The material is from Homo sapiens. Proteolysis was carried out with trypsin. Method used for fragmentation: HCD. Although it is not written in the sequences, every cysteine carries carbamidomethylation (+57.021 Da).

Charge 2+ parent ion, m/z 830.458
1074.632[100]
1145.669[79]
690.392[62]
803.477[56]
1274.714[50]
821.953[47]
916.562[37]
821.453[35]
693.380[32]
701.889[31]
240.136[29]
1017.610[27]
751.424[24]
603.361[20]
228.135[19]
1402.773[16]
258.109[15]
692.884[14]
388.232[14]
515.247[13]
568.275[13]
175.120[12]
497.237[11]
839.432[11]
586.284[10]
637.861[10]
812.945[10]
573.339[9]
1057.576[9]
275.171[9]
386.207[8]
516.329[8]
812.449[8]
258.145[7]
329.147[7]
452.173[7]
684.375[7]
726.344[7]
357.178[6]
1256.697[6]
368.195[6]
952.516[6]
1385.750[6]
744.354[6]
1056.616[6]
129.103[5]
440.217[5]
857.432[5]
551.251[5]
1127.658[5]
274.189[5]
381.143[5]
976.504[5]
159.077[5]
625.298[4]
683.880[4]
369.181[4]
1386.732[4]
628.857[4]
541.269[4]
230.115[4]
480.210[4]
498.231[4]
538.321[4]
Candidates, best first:
1) GTVQEAGTLLSSKNVR	99%
Modified residues: none
Formula: C69H122N22O25
Monoisotopic mass: 1658.8951 Da
Matched intensity: 90%
Bond coverage: 14 of 15
Protein match: Ankyrin repeat and MYND domain-containing protein 2 (ANKMY2, Q8IV38)
Location: 23-38
Observed mass: 1658.901 Da
Assignments: y10 at 1074.632 | y11 at 1145.669 | y6 at 690.392 | y7 at 803.477 | y12 at 1274.714 | prec-17^2 at 821.953 | y8 at 916.562 | prec-18^2 at 821.453 | y13-17^2 at 693.380 | y13^2 at 701.889 | b3-18 at 240.136 | y9 at 1017.610 | y14^2 at 751.424 | y5 at 603.361 | internal VQ at 228.135 | y13 at 1402.773 | internal QE at 258.109 | y13-18^2 at 692.884 | y3 at 388.232 | b5 at 515.247 | b6-18 at 568.275 | y1 at 175.120 | b5-18 at 497.237 | b9-18 at 839.432 | b6 at 586.284 | y12^2 at 637.861 | y11^2 at 573.339 | b4 at 386.207 | y4 at 516.329 | b3 at 258.145 | internal QEA at 329.147 | b8-18 at 726.344 | internal VQE at 357.178 | y12-18 at 1256.697 | b4-18 at 368.195 | b10-18 at 952.516 | y13-17 at 1385.750 | b8 at 744.354 | y10-18 at 1056.616 | y11-18 at 1127.658 | y2 at 274.189 | b2 at 159.077 | b7-18 at 625.298 | b4-17 at 369.181 | b14 at 1386.732 | y12-18^2 at 628.857 | internal AGT at 230.115